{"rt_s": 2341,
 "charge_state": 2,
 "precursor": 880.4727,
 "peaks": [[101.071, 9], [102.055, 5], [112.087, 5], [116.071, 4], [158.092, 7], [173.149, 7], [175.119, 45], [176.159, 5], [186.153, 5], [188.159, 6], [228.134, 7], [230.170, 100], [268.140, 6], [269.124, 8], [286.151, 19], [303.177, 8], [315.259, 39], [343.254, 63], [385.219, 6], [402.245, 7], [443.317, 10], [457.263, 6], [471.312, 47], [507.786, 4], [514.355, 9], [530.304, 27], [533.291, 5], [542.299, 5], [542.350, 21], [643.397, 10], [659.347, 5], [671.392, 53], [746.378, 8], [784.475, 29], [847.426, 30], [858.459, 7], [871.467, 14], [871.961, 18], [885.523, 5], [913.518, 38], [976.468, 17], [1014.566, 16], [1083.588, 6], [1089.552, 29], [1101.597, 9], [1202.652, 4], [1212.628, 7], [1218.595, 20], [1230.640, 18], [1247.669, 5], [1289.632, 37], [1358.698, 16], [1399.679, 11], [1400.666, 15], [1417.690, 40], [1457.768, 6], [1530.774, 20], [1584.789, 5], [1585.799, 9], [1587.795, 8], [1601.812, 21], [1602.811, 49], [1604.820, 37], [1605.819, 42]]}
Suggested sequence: (+229.16)-LQAELETSEQVQR
Estimated probability: 99%
Calculated mass: 1758.9315 Da
Error: -0.4 ppm
Matched intensity: 77%
Bond coverage: 12 of 12
Precursor neutral mass: 1758.931 Da
Stretches of unproven order: none
Peaks accounted for:
imm(Q): 101.07
imm(E): 102.06
imm(R-NH3): 112.09
y(1)-NH3: 158.09
y(1): 175.12
internal-QV: 228.13
intact tag: 230.17
y(2)-NH3: 286.15
y(2): 303.18
a(1): 315.26
b(1): 343.25
y(3)-NH3: 385.22
y(3): 402.25
a(2): 443.32
b(2): 471.31
a(3): 514.36
y(4): 530.30
b(3): 542.35
a(4): 643.40
y(5): 659.35
b(4): 671.39
y(6): 746.38
b(5): 784.48
y(7): 847.43
p-H2O²⁺: 871.47
p-NH3²⁺: 871.96
a(6): 885.52
b(6): 913.52
y(8): 976.47
b(7): 1014.57
b(8)-H2O: 1083.59
y(9): 1089.55
b(8): 1101.60
a(9): 1202.65
b(9)-H2O: 1212.63
y(10): 1218.60
b(9): 1230.64
y(11): 1289.63
b(10): 1358.70
y(12)-H2O: 1399.68
y(12)-NH3: 1400.67
y(12): 1417.69
b(11): 1457.77

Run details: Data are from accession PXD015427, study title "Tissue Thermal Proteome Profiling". Sample from Rattus norvegicus. Protease used: trypsin. Which instrument and fragmentation? Q Exactive and HCD.